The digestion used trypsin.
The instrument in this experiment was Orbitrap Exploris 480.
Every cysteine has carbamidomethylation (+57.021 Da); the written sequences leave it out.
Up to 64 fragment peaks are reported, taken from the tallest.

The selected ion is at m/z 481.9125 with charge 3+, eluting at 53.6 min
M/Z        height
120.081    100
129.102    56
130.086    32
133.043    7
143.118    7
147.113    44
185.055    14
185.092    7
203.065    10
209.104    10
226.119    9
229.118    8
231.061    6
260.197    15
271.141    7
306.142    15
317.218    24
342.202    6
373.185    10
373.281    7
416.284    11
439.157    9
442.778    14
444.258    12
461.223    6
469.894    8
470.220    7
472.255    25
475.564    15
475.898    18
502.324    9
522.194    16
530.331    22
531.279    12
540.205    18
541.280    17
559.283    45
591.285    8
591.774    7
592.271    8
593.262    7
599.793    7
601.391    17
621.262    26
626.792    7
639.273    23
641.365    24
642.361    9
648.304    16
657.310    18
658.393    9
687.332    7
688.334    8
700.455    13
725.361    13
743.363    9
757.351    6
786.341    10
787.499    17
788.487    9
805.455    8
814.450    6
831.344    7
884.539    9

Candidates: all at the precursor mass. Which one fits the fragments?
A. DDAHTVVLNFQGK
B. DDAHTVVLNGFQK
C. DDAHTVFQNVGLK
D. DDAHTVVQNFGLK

C

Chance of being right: 0.99
Explained peaks: [(120.081, "imm. F"), (129.102, "y_1-H2O+"), (130.086, "y_1-NH3+"), (147.113, "y_1+"), (203.065, "a_2+"), (209.104, "internal-AH"), (231.061, "b_2+"), (260.197, "y_2+"), (271.141, "internal-NVG"), (317.218, "y_3+"), (416.284, "y_4+"), (439.157, "b_4+"), (444.258, "y_8-NH3++"), (522.194, "b_5-H2O+"), (530.331, "y_5+"), (540.205, "b_5+"), (621.262, "b_6-H2O+"), (639.273, "b_6+"), (641.365, "y_6-NH3+"), (658.393, "y_6+"), (786.341, "b_7+"), (805.455, "y_7+")]